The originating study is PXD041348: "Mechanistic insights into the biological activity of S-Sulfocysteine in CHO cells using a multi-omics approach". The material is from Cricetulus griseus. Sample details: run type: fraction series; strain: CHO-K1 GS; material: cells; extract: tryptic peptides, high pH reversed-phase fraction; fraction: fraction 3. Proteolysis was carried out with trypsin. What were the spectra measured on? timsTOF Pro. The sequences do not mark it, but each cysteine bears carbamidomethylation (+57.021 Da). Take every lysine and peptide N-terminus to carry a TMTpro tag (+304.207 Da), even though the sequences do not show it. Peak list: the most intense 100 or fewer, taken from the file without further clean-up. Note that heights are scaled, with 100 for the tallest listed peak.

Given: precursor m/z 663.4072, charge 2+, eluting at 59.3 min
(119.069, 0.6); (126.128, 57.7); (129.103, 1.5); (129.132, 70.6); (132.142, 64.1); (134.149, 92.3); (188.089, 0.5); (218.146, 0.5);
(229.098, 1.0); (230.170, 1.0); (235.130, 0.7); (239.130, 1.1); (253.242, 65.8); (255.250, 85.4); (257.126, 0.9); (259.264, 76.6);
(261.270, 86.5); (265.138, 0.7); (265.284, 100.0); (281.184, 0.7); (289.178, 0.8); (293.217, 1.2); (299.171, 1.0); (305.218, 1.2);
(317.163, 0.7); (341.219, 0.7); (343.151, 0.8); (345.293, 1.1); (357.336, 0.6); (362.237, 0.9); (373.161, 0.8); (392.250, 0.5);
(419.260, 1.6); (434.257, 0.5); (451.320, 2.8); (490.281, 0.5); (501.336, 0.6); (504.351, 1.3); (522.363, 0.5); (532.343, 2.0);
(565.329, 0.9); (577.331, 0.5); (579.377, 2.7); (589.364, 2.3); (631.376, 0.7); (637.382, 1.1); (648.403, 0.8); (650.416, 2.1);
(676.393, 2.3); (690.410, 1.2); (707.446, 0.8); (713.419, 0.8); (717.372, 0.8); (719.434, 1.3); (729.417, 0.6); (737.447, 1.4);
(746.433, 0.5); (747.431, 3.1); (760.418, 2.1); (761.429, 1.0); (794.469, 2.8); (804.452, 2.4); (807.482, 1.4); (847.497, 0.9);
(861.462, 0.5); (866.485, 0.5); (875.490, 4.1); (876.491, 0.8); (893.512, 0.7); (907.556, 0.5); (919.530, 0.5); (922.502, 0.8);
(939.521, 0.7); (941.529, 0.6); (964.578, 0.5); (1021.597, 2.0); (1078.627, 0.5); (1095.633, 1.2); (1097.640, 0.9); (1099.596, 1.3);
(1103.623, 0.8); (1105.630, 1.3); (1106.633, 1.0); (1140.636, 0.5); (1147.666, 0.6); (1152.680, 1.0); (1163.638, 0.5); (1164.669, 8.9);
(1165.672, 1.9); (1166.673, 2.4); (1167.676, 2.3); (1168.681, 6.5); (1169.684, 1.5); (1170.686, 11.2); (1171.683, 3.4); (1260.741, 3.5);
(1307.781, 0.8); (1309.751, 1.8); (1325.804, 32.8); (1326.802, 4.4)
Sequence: GGLGSAGAK, 90%
Elemental formula: C45[13C]14H102N12[15N]4O17
Calculated monoisotopic mass: 1324.7960 Da
Precursor error: +2.9 ppm
Share of listed intensity explained: 41%
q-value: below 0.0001
Protein's organism: Cricetulus griseus
Residues the ladder does not order: none
Marked peaks: tag reporter (126.128); tag reporter (129.132); tag reporter (132.142); tag reporter (134.149); b1 (362.237); b2 (419.260); y1 (451.320); a3 (504.351); b3 (532.343); y3 (579.377); b4 (589.364); a5 (648.403); y4 (650.416); b5 (676.393); y5-H2O (719.434); b6-H2O (729.417); y5 (737.447); b6 (747.431); y6 (794.469); b7 (804.452); a8 (847.497); b8 (875.490); b8 13C (876.491); y7 (907.556); y8 (964.578); parent (1325.804); parent 13C (1326.802)